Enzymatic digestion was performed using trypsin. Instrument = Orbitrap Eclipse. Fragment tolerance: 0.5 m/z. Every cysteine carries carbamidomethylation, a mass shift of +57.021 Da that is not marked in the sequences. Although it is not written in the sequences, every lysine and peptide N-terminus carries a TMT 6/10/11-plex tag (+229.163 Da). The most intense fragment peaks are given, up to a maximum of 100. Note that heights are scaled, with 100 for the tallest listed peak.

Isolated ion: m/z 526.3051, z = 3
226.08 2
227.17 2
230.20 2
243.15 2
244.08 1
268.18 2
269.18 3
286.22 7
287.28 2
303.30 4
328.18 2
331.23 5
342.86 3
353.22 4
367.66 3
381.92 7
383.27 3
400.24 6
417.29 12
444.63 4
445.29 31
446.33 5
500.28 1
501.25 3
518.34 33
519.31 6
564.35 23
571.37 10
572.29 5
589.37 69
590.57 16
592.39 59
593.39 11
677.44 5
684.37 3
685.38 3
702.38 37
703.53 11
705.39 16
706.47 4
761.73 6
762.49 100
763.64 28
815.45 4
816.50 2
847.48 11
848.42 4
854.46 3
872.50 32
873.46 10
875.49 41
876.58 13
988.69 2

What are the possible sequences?
TNFLGLLATNQR
Reliability: almost certain
Next best: nothing close

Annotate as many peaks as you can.
286.22: y2-NH3; 331.23: b1; 400.24: y3-NH3; 417.29: y3; 445.29: b2; 446.33: b2 13C; 501.25: y4-NH3; 518.34: y4; 519.31: y4 13C; 564.35: a3; 571.37: y5-H2O; 589.37: y5; 592.39: b3; 593.39: b3 13C; 677.44: a4; 684.37: y6-H2O; 685.38: y6-NH3; 702.38: y6; 703.53: y6 13C; 705.39: b4; 706.47: b4 13C; 762.49: b5; 763.64: b5 13C; 815.45: y7; 816.50: y7 13C; 872.50: y8; 873.46: y8 13C; 875.49: b6; 876.58: b6 13C; 988.69: b7

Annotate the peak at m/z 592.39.
Identity of m/z 592.39: b3 - the first 3 residues (TNF), charge 1+.